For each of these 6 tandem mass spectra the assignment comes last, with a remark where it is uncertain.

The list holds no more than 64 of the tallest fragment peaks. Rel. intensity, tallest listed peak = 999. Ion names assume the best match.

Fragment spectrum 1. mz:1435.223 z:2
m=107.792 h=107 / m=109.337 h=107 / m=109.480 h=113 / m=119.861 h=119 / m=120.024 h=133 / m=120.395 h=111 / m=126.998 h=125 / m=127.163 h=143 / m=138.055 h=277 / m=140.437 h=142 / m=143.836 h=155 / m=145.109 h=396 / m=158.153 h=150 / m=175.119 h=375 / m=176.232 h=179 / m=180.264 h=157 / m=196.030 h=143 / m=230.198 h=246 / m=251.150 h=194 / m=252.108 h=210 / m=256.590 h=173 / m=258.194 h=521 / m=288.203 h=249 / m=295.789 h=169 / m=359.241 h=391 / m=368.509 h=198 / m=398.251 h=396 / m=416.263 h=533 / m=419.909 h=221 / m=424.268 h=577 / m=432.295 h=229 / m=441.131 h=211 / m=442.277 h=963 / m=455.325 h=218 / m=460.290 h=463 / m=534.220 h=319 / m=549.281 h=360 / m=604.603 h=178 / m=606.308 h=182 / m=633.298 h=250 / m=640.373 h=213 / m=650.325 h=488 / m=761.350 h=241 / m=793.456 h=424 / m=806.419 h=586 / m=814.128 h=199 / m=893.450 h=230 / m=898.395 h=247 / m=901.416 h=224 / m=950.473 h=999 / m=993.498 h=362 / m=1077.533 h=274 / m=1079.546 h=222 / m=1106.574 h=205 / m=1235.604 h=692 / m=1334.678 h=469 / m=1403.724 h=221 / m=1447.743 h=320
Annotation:
175.119,y1 +R
288.203,y2 +L
549.281,y4 +TC[Carbamidomethyl]
650.325,y5 +T
806.419,y7 +GV
893.450,y8 +S
258.194,b1 +[iTRAQ4plex]-L
359.241,b2 +T
460.290,b3 +T
993.498,b8
633.298,y5-NH3
1077.533,y10-CH4SO
1235.604,y12-CH4SO
1334.678,y13-CH4SO
442.277,b3-H2O
640.373,b5-H2O
230.198,a1
432.295,a3
534.220,int PTYGD
145.109,cleaved tag
Rank 1: [iTRAQ4plex]-LTTPTYGDLNHLVSATM[Oxidation]SGVTTC[Carbamidomethyl]LR picked at isotope +1, probability 0.80; alternatively [iTRAQ4plex]-LTTPTYGDLNH[Oxidation]LVSATMSGVTTC[Carbamidomethyl]LR picked at isotope +1, probability 0.05
Same sequence; the site is what is uncertain.

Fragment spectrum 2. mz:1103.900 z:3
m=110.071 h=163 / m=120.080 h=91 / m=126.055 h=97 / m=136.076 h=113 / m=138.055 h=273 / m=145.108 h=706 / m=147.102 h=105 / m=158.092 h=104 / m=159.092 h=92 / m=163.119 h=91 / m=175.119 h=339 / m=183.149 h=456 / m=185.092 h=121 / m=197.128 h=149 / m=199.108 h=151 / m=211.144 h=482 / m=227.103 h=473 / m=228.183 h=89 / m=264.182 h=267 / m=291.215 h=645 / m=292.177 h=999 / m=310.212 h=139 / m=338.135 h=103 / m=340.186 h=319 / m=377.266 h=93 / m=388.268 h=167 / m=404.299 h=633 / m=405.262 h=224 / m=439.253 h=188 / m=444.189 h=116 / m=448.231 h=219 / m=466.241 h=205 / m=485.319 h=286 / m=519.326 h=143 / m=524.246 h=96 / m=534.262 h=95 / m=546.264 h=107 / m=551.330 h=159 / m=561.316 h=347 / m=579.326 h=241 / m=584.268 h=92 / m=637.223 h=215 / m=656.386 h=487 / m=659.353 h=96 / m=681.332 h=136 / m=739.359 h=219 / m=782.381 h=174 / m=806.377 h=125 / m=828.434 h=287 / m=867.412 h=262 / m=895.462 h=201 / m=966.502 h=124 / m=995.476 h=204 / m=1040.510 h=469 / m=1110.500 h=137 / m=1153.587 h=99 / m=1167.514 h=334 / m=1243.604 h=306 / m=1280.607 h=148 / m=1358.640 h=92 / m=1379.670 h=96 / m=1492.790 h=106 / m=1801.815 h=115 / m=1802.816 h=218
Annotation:
291.215,y1 +K[iTRAQ4plex]
404.299,y2 +L
519.326,y3 +D
656.386,y4 +H
828.434,y6 +GD
1040.510,y8 +PD
1153.587,y9 +L
1492.790,y12 +PEI
466.241,b3 +[iTRAQ4plex]-YAS
579.326,b4 +I
739.359,b5 +C[Carbamidomethyl]
867.412,b6 +Q
995.476,b7 +Q
1110.500,b8 +N[Deamidated]
1167.514,b9 +G
1280.607,b10 +I
1379.670,b11 +V
448.231,b3-H2O
561.316,b4-H2O
551.330,a4
310.212,int IVP
340.186,int PEI
439.253,int PIVE
637.223,int PDGDHD
110.071,Imm-H
136.076,Imm-Y
145.108,cleaved tag
Rank 1: [iTRAQ4plex]-YASIC[Carbamidomethyl]QQN[Deamidated]GIVPIVEPEILPDGDHDLK[iTRAQ4plex], probability 0.99

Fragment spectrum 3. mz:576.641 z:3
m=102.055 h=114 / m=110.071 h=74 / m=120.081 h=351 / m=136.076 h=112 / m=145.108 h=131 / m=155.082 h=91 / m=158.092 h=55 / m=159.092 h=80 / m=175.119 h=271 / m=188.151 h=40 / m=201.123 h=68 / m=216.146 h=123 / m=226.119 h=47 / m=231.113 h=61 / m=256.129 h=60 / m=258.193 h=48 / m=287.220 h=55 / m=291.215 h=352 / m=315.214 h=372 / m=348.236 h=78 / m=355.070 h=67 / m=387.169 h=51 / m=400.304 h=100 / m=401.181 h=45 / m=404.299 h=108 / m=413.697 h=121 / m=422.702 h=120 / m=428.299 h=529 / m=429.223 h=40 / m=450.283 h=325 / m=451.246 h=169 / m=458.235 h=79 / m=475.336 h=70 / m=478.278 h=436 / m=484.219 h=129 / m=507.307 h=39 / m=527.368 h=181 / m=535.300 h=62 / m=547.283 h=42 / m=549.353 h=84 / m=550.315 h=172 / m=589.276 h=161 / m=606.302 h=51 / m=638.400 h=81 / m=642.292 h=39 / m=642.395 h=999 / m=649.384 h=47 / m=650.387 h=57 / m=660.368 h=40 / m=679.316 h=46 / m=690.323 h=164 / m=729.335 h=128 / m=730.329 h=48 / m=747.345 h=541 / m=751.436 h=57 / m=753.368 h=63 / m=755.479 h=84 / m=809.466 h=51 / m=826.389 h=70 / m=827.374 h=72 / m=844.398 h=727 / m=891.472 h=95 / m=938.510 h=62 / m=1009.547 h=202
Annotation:
175.119,y1 +R
458.235,y4 +D[Dehydrated]SV
589.276,y5 +M
690.323,y6 +T
747.345,y7 +G
844.398,y8 +P
422.702,y8 2+
216.146,b1 +[iTRAQ4plex]-A
315.214,b2 +V
428.299,b3 +L
527.368,b4 +V
642.395,b5 +D
755.479,b6 +L
158.092,y1-NH3
729.335,y7-H2O
826.389,y8-H2O
827.374,y8-NH3
413.697,y8-H2O 2+
188.151,a1
287.220,a2
400.304,a3
155.082,int PG
256.129,int PGT
387.169,int PGTM
102.055,Imm-E
145.108,cleaved tag
Rank 1: [iTRAQ4plex]-AVLVDLEPGTMD[Dehydrated]SVR, probability 0.45; alternatively [iTRAQ4plex]-AVLVDLEPGTMDS[Dehydrated]VR, probability 0.40
Same sequence; the site is what is uncertain.

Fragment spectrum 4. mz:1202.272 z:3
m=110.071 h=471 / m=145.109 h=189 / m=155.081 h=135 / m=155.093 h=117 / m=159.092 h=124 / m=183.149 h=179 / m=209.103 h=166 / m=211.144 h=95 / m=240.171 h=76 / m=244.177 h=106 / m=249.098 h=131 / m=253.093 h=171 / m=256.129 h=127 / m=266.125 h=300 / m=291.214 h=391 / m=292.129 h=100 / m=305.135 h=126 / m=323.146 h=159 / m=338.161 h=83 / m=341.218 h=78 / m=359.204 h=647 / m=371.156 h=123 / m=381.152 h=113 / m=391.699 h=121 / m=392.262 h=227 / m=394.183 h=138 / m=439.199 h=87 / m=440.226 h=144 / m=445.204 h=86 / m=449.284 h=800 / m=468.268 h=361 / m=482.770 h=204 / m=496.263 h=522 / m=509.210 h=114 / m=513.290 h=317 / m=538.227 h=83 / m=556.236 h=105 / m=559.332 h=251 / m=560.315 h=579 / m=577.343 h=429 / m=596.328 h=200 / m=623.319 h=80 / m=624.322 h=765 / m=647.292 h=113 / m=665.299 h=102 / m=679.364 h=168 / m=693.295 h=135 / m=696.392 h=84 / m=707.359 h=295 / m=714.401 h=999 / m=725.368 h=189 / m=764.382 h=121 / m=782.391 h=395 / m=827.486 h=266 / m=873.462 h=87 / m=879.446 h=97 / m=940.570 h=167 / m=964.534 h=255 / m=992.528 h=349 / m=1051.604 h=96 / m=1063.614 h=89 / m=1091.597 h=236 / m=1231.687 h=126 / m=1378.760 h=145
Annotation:
291.214,y1 +K[iTRAQ4plex]
392.262,y2 +T
449.284,y3 +G
577.343,y4 +Q
714.401,y5 +H
827.486,y6 +I
940.570,y7 +L
1231.687,y9 +YQ
1378.760,y10 +F
244.177,b1 +[iTRAQ4plex]-V
359.204,b2 +D
496.263,b3 +H
624.322,b4 +Q
725.368,b5 +T
782.391,b6 +G
391.699,b6 2+
879.446,b7 +P
440.226,b7 2+
992.528,b8 +I
1091.597,b9 +V
559.332,y4-H2O
560.315,y4-NH3
696.392,y5-H2O
1051.604,y8-NH3
707.359,b5-H2O
764.382,b6-H2O
468.268,a3
596.328,a4
964.534,a8
155.081,int GP
183.149,int PI-CO
209.103,int HA
211.144,int PI
253.093,int DH
256.129,int TGP
266.125,int HQ
292.129,int YQ
323.146,int GQH
371.156,int PGTN[Deamidated]
381.152,int DHQ
394.183,int GQHA
439.199,int FYQ
556.236,int PGTN[Deamidated]GQ
110.071,Imm-H
159.092,Imm-W
145.109,cleaved tag
Rank 1: [iTRAQ4plex]-VDHQTGPIVWGEPGTN[Deamidated]GQHAFYQLIHQGTK[iTRAQ4plex], probability 0.80; alternatively [iTRAQ4plex]-VDHQTGPIVWGEPGTNGQ[Deamidated]HAFYQLIHQGTK[iTRAQ4plex], probability 0.05
Protein match: Glucose-6-phosphate isomerase (Gpi, P06745) | Position in protein: 371-400

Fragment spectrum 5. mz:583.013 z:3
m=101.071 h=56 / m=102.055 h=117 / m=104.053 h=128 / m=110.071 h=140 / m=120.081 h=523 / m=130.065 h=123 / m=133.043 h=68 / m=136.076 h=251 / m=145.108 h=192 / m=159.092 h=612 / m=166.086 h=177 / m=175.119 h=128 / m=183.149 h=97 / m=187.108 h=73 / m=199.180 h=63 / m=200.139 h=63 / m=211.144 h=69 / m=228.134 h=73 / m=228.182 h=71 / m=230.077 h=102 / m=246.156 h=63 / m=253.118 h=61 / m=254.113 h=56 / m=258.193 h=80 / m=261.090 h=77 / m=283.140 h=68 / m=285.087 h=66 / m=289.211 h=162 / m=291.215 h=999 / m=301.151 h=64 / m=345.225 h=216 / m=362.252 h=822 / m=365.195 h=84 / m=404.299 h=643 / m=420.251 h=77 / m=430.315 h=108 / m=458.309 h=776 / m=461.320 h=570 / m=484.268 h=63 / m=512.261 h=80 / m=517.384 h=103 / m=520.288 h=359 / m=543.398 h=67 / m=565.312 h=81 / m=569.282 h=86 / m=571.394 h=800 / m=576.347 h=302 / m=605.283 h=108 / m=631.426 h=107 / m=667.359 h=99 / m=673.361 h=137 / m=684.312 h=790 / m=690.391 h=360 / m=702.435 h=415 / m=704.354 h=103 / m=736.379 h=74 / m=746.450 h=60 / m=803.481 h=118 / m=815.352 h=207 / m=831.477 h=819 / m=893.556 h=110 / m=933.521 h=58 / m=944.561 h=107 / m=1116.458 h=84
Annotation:
291.215,y1 +K[iTRAQ4plex]
362.252,y2 +A
461.320,y3 +V
576.347,y4 +N[Deamidated]
690.391,y5 +N
803.481,y6 +I
246.156,b1 +[iTRAQ4plex]-T
345.225,b2 +V
458.309,b3 +L
571.394,b4 +I
702.435,b5 +M
831.477,b6 +E
944.561,b7 +L
673.361,y5-NH3
430.315,a3
543.398,a4
200.139,int IN-CO
228.134,int IN
230.077,int NN[Deamidated]
261.090,int ME
102.055,Imm-E
104.053,Imm-M
145.108,cleaved tag
Rank 1: [iTRAQ4plex]-TVLIMELINN[Deamidated]VAK[iTRAQ4plex], probability 0.99
Protein match: ATP synthase F(1) complex catalytic subunit beta, mitochondrial (Atp5f1b, P56480) | Position in protein: 213-225

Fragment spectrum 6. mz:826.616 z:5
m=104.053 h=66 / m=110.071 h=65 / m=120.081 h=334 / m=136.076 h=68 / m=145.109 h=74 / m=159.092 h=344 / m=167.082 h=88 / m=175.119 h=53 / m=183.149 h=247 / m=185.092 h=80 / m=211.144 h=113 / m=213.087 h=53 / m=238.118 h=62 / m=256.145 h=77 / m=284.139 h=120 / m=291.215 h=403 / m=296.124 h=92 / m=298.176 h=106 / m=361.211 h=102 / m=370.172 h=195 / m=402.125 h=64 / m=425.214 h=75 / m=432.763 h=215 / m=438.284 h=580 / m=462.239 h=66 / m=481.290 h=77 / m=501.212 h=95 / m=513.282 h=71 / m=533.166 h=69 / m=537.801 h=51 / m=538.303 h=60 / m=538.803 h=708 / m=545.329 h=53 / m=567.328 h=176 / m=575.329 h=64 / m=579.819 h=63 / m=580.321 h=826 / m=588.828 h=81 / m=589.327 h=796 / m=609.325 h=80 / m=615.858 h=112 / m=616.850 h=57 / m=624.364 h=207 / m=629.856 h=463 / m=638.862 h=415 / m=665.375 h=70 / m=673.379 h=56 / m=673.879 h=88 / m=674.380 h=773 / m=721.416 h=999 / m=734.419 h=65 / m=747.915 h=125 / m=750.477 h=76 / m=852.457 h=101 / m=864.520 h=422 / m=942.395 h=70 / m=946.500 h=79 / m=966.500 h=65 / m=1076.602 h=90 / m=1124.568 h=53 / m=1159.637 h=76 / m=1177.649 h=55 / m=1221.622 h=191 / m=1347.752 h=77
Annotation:
291.215,y1 +K[iTRAQ4plex]
438.284,y2 +F
624.364,y3 +W
721.416,y4 +P
361.211,y4 2+
852.457,y5 +M
966.500,y6 +N
1124.568,y8 +SA
1221.622,y9 +P
750.477,b4
864.520,b5 +N
432.763,b5 2+
481.290,b6 2+ +P
1076.602,b7 +D
538.803,b7 2+
1177.649,b8 +T
589.327,b8 2+
638.862,b9 2+ +V
1347.752,b10 +A
674.380,b10 2+
747.915,b11 2+ +F
1159.637,b8-H2O
580.321,b8-H2O 2+
629.856,b9-H2O 2+
665.375,b10-H2O 2+
167.082,int PS-H2O
183.149,int PI-CO
185.092,int PS
211.144,int PI
213.087,int PD
256.145,int PW-CO
284.139,int PW
298.176,int PIS
370.172,int PSAN
402.125,int N[Deamidated]GDN
501.212,int PSANM
104.053,Imm-M
120.081,Imm-F
136.076,Imm-Y
159.092,Imm-W
145.109,cleaved tag
Rank 1: [iTRAQ4plex]-K[iTRAQ4plex]IGYNPDTVAFVPISGWN[Deamidated]GDNMLEPSANMPWFK[iTRAQ4plex], probability 0.70; alternatively [iTRAQ4plex]-K[iTRAQ4plex]IGYNPDTVAFVPISGWNGDN[Deamidated]MLEPSANMPWFK[iTRAQ4plex], probability 0.15
Protein match: Elongation factor 1-alpha 1 (Eef1a1, P10126) | Position in protein: 180-212

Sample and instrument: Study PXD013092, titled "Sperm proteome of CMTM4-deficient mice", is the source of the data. The sample is from Mus musculus. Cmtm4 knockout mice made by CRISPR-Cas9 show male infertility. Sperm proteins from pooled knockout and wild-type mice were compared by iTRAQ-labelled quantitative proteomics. Sample conditions: material: sperm; itraq mix: Cmtm4 knockout and wild type. Digestion was done with trypsin. Analysis was carried out on Q Exactive.